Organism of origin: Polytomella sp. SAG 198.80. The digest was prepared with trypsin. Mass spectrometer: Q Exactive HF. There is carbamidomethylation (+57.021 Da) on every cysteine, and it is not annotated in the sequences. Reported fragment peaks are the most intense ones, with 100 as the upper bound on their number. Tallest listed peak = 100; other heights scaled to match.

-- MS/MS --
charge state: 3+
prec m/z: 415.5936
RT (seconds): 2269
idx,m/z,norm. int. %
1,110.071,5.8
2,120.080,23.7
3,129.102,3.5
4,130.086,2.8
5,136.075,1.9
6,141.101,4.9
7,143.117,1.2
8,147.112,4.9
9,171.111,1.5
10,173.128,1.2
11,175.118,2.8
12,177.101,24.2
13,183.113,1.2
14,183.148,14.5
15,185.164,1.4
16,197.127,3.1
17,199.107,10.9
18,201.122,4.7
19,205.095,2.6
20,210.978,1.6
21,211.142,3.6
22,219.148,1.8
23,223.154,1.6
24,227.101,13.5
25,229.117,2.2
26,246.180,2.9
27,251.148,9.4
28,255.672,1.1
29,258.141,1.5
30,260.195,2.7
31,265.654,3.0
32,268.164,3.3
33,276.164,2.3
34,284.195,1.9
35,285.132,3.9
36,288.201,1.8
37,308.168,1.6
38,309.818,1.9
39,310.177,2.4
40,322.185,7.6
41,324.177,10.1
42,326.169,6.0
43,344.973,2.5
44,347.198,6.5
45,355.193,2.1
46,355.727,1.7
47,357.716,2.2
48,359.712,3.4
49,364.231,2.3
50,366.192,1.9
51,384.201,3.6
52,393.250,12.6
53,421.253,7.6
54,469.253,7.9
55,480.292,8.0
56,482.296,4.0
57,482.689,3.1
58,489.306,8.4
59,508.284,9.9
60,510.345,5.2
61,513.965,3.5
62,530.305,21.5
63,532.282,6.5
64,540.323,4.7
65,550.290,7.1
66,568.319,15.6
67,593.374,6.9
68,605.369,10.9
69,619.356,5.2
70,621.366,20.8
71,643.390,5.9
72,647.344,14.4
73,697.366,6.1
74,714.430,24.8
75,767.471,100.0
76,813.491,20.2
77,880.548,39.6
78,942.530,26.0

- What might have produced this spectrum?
  APVPIGSLLHLK [99%]

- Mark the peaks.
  {"147.112": "y1 +K", "260.195": "y2 +L", "255.672": "y4++ +LH", "355.727": "y6++ +SL", "767.471": "y7 +G", "880.548": "y8 +I", "489.306": "y9++ +P", "268.164": "b3 +APV", "129.102": "y1-H2O", "130.086": "y1-NH3", "141.101": "a2", "258.141": "IGS internal", "355.193": "PIGS internal", "364.231": "LLH internal", "110.071": "immonium H"}

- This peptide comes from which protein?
  HotDog ACOT-type domain-containing protein (PPAR00522_LOCUS14654, A0A7S0V8N1, Polytomella parva), residues 415 to 426.

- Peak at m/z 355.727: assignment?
  The identity of the m/z 355.727 peak is y6++: the last 6 residues (SLLHLK), charge 2+.